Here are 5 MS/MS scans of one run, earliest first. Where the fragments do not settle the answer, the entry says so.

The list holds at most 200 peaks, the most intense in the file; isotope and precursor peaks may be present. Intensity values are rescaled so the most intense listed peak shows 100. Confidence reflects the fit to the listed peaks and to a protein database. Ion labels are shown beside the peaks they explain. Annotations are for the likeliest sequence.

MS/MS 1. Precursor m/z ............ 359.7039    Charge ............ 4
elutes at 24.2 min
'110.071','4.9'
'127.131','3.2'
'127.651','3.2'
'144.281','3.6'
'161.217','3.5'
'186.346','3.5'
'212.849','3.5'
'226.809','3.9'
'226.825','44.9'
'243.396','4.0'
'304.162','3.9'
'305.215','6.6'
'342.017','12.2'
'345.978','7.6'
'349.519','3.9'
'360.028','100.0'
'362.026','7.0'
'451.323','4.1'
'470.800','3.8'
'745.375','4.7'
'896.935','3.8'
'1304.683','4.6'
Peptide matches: unknown
Neutral mass: 1434.786 Da

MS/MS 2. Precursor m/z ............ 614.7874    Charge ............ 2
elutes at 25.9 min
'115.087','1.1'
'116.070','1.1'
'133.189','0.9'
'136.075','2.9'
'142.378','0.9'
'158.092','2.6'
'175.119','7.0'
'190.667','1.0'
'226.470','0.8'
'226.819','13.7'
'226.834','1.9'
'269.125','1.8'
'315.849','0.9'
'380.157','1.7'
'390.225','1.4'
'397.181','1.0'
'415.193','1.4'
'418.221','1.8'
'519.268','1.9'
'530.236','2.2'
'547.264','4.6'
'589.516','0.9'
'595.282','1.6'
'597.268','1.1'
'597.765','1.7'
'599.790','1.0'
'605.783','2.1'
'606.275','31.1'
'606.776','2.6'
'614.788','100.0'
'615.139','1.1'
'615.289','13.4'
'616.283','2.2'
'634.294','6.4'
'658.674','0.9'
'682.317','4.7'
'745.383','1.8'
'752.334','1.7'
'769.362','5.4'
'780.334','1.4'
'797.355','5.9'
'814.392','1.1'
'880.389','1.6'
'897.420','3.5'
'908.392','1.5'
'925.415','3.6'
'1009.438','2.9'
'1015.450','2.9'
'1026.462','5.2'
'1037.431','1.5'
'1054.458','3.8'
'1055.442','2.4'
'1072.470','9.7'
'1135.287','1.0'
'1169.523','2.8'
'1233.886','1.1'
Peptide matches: unknown
Neutral mass: 1227.560 Da

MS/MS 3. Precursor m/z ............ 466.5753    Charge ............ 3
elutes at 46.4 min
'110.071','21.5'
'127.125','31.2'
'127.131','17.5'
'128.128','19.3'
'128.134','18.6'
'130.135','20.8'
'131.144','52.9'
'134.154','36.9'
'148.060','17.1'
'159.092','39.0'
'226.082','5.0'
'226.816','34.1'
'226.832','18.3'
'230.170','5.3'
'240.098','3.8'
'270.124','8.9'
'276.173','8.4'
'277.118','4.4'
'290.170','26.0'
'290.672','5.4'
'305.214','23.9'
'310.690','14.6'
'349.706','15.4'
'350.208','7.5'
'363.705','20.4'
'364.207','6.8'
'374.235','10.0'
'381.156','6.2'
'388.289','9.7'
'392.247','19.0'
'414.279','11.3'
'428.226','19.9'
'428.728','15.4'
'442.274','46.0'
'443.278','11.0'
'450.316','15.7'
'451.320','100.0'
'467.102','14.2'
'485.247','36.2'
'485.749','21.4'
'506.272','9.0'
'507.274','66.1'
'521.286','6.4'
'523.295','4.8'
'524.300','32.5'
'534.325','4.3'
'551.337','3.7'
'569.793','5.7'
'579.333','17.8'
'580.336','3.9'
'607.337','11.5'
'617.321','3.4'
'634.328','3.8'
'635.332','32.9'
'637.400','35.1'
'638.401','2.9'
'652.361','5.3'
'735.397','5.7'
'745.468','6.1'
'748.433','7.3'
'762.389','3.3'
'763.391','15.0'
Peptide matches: no reliable match
Neutral mass: 1396.704 Da

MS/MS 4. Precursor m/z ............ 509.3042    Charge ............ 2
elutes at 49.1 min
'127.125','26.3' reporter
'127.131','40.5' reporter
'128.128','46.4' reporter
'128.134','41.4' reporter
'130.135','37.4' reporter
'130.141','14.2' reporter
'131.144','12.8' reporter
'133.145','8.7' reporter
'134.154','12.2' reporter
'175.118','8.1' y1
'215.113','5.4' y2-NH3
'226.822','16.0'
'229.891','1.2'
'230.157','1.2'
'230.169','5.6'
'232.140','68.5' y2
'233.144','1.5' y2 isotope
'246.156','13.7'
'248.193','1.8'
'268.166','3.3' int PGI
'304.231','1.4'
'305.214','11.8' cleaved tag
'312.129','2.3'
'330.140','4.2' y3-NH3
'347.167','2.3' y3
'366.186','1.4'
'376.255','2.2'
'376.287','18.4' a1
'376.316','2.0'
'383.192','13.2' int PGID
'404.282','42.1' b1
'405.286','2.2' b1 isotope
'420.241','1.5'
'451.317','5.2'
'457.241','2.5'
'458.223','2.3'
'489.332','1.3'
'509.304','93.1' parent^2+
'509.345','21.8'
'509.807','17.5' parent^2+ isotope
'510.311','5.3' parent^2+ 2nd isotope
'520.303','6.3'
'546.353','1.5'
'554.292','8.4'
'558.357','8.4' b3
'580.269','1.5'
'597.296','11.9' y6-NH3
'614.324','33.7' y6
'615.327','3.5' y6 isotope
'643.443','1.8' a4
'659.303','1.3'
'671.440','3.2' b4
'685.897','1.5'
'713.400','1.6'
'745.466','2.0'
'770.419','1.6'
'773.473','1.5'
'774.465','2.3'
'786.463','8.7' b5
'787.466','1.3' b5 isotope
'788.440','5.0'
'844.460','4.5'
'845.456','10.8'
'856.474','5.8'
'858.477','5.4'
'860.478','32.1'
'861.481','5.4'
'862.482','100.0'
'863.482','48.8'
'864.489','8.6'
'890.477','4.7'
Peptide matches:
1. (tmtpro)-VPGIDGR [0.60]
Neutral mass: 1016.594 Da

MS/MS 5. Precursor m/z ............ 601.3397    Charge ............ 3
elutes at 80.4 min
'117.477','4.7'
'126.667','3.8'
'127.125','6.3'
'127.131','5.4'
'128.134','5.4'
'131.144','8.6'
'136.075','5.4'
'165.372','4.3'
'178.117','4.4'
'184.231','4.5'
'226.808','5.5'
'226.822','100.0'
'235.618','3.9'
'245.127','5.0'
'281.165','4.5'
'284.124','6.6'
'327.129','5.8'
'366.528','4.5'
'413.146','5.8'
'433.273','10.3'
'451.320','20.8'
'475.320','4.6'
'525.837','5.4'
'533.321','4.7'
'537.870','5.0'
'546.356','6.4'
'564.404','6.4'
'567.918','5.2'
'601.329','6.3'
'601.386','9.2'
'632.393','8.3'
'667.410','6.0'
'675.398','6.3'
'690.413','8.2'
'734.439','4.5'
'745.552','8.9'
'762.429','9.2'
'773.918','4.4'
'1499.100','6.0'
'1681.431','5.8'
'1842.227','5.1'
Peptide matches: no reliable match
Neutral mass: 1800.997 Da

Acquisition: The analysed material came from Bdellovibrio bacteriovorus HD100. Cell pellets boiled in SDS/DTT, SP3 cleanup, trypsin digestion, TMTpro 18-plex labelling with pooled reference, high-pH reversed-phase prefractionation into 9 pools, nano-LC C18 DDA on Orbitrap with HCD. Experimental condition: strain: HD100 and K-12 MG1655; material: cell pellet; genotype: wild type; medium: Ca/HEPES buffer. Protease for the digest: trypsin. Instrument used: Orbitrap Fusion Lumos.